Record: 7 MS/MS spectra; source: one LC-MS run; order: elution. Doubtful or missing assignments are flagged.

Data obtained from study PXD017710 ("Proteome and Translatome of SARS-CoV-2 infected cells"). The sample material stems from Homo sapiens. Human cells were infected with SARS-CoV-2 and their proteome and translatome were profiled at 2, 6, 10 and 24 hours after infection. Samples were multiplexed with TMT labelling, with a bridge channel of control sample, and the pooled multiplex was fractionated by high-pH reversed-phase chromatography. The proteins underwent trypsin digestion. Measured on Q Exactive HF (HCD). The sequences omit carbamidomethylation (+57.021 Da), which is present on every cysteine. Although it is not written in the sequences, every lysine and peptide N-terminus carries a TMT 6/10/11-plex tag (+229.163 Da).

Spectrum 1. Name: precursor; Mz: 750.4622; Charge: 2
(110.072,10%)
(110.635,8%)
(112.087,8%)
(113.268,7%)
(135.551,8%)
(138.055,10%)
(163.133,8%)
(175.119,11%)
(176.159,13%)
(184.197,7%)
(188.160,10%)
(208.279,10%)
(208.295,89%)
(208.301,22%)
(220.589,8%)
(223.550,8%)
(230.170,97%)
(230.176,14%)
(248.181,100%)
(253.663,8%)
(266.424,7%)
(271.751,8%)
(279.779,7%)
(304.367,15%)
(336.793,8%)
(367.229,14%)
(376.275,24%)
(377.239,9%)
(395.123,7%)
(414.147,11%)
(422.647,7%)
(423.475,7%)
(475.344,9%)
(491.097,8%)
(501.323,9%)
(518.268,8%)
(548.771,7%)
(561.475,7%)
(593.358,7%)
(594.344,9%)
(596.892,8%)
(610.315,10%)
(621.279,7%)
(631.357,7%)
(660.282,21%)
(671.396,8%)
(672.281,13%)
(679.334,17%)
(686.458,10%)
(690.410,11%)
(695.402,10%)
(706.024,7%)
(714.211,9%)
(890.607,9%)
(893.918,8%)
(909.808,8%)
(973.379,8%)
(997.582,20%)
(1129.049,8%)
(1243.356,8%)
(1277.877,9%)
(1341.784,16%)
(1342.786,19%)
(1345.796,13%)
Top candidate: no confident match
Observed mass: 1498.910 Da

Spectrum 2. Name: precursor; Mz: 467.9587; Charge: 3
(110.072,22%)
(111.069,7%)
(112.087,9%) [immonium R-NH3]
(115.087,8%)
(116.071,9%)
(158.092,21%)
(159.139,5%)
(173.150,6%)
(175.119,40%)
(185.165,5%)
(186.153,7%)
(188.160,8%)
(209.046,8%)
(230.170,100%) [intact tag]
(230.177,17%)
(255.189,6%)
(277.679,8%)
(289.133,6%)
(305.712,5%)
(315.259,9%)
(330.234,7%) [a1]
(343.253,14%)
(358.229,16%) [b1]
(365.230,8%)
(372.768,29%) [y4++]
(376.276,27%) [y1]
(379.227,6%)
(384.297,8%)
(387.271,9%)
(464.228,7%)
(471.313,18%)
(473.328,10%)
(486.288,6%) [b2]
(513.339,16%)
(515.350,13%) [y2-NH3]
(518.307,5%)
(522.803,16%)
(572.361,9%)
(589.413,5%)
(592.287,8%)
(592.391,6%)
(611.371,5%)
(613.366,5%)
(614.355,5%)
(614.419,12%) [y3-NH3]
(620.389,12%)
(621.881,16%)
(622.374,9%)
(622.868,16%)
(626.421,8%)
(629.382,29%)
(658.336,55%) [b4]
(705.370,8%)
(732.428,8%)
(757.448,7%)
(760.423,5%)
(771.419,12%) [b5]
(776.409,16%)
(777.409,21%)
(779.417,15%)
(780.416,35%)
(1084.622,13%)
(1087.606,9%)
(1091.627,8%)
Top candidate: QQGDLVRK
Conf.: medium
Observed mass: 1400.854 Da

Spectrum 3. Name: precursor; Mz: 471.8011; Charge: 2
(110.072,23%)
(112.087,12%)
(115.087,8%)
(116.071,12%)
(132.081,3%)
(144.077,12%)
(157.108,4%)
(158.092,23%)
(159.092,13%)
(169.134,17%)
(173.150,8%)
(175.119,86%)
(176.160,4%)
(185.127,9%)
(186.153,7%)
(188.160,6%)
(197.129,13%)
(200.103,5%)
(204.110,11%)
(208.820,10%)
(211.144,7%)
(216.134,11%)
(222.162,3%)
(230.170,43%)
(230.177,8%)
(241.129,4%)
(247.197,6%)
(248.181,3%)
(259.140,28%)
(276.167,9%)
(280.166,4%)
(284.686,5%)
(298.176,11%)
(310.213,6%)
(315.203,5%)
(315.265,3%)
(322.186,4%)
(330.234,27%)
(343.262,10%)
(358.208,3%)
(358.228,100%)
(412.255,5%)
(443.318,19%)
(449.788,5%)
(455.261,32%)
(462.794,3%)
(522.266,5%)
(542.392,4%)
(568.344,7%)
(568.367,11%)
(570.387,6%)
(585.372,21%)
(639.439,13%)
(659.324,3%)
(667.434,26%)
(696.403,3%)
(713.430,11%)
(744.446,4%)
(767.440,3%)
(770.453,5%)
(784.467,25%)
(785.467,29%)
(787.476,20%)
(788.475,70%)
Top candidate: none found
Observed mass: 941.588 Da

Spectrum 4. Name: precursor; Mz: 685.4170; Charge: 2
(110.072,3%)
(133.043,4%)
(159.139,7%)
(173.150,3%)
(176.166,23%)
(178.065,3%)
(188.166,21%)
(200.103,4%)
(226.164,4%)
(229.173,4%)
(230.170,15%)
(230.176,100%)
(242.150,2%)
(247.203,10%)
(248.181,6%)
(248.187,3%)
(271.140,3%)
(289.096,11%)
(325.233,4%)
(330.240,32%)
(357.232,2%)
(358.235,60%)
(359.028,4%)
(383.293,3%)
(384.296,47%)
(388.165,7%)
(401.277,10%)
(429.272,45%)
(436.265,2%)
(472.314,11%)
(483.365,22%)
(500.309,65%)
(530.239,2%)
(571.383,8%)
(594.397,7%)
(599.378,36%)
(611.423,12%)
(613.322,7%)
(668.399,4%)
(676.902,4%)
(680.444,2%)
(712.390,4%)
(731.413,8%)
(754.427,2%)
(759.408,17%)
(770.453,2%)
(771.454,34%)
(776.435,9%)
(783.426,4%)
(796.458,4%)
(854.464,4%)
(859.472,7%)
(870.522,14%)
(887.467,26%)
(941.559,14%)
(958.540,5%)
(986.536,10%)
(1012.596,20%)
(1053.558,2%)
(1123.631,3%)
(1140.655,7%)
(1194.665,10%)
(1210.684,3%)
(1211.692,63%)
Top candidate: none found
Observed mass: 1368.819 Da

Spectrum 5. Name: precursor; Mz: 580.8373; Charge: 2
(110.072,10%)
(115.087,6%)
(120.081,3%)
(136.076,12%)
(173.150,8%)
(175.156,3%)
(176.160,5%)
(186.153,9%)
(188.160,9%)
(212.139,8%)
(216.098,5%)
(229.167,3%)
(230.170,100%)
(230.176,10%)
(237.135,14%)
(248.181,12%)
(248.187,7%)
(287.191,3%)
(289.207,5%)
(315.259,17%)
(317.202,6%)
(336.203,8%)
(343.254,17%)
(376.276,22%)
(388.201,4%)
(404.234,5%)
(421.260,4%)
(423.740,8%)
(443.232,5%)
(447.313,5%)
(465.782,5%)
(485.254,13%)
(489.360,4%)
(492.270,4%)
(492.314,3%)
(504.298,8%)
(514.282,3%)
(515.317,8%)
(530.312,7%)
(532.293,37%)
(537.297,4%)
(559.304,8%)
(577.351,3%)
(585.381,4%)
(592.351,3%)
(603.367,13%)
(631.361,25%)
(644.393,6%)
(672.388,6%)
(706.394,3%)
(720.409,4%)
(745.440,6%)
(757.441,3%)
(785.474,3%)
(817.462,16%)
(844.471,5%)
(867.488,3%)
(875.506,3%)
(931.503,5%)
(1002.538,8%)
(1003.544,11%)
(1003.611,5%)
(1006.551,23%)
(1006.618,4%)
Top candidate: unassigned
Observed mass: 1159.660 Da

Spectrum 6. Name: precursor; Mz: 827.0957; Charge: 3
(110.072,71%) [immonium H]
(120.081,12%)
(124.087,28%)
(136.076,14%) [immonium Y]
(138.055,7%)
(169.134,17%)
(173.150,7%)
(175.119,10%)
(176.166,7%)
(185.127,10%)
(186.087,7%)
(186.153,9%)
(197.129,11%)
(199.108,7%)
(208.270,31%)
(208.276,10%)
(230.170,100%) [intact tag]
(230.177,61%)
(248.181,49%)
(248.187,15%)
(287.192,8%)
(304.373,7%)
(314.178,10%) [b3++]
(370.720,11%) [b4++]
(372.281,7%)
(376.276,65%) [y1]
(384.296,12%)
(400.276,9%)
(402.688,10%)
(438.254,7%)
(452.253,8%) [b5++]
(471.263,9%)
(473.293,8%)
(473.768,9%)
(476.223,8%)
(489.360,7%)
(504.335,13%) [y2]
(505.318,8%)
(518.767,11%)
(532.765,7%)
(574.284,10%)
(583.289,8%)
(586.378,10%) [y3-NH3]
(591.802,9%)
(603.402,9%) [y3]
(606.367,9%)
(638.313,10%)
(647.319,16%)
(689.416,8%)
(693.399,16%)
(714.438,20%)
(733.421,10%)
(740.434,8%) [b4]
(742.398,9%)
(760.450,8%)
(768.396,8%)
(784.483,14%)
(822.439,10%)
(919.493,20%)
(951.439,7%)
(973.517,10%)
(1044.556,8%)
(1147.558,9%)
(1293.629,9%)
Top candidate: M[Oxidation]HLLYAVQGQMDEDVQK
Conf.: low
Observed mass: 2478.265 Da

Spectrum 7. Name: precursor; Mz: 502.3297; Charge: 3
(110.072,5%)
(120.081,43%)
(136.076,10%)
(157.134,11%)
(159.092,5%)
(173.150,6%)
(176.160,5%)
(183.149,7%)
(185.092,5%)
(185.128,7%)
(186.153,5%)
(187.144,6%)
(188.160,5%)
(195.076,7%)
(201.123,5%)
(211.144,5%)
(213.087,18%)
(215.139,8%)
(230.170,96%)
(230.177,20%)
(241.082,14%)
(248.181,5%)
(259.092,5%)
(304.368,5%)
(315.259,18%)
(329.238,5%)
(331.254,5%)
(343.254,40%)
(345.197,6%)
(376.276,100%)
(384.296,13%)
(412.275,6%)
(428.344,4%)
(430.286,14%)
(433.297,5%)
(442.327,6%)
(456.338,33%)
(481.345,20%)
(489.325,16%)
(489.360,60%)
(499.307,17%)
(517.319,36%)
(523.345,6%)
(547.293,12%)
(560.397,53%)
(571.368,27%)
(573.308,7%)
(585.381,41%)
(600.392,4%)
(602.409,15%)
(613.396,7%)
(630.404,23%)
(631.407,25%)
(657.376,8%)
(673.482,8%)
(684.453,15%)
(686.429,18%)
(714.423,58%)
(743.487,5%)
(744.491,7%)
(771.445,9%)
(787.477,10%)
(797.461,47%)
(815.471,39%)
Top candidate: none found
Observed mass: 1503.967 Da